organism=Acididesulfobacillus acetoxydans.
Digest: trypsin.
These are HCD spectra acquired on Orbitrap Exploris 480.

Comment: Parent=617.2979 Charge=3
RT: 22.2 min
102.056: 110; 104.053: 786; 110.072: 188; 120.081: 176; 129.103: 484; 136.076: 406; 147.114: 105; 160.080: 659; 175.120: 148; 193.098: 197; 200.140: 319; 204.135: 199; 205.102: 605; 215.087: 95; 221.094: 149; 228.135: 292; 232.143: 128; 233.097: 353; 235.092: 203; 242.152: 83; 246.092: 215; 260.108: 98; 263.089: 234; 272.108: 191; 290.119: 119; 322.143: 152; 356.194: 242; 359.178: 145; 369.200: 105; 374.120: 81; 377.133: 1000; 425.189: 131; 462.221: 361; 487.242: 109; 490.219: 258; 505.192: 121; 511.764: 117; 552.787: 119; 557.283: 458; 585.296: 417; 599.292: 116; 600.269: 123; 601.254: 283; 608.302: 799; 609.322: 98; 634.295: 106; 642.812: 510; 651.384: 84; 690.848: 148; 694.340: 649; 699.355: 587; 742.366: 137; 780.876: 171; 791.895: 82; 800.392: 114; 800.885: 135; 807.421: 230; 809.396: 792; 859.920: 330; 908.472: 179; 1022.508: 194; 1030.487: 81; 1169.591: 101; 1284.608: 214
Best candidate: MTGYLDFNTLHSTHGR (very strong)
Formula: C80H120N24O25S
Calculated mass: 1848.8577 Da
Precursor mass error: +7.6 ppm
Bonds covered: 14 of 15
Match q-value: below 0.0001
Protein: 2-oxoglutarate synthase subunit KorB (DEACI_2106, A0A8S0W836)
Residues: 57-72
Matched peaks:
102.056: 110 "unknown"; 104.053: 786 "imm. M"; 110.072: 188 "imm. H"; 120.081: 176 "imm. F"; 129.103: 484 "unknown"; 136.076: 406 "imm. Y"; 147.114: 105 "unknown"; 160.080: 659 "unknown"; 175.120: 148 "y1"; 193.098: 197 "int(GY-CO)"; 200.140: 319 "unknown"; 204.135: 199 "unknown"; 205.102: 605 "a2"; 215.087: 95 "b2-H2O"; 221.094: 149 "int(GY)"; 228.135: 292 "unknown"; 232.143: 128 "y2"; 233.097: 353 "b2"; 235.092: 203 "unknown"; 242.152: 83 "unknown"; 246.092: 215 "unknown"; 260.108: 98 "unknown"; 263.089: 234 "unknown"; 272.108: 191 "b3-H2O"; 290.119: 119 "b3"; 322.143: 152 "int(TGY)"; 356.194: 242 "unknown"; 359.178: 145 "unknown"; 369.200: 105 "y3"; 374.120: 81 "unknown"; 377.133: 1000 "unknown"; 425.189: 131 "unknown"; 462.221: 361 "unknown"; 487.242: 109 "unknown"; 490.219: 258 "unknown"; 505.192: 121 "unknown"; 511.764: 117 "y9++"; 552.787: 119 "unknown"; 557.283: 458 "y5"; 585.296: 417 "y10++"; 599.292: 116 "unknown"; 600.269: 123 "unknown"; 601.254: 283 "unknown"; 608.302: 799 "unknown"; 609.322: 98 "unknown"; 634.295: 106 "y11-NH3++"; 642.812: 510 "y11++"; 651.384: 84 "unknown"; 690.848: 148 "y12-NH3++"; 694.340: 649 "y6"; 699.355: 587 "y12++"; 742.366: 137 "unknown"; 780.876: 171 "y13++"; 791.895: 82 "unknown"; 800.392: 114 "y14-H2O++"; 800.885: 135 "y14-NH3++"; 807.421: 230 "y7"; 809.396: 792 "y14++"; 859.920: 330 "y15++"; 908.472: 179 "y8"; 1022.508: 194 "y9"; 1030.487: 81 "unknown"; 1169.591: 101 "y10"; 1284.608: 214 "y11"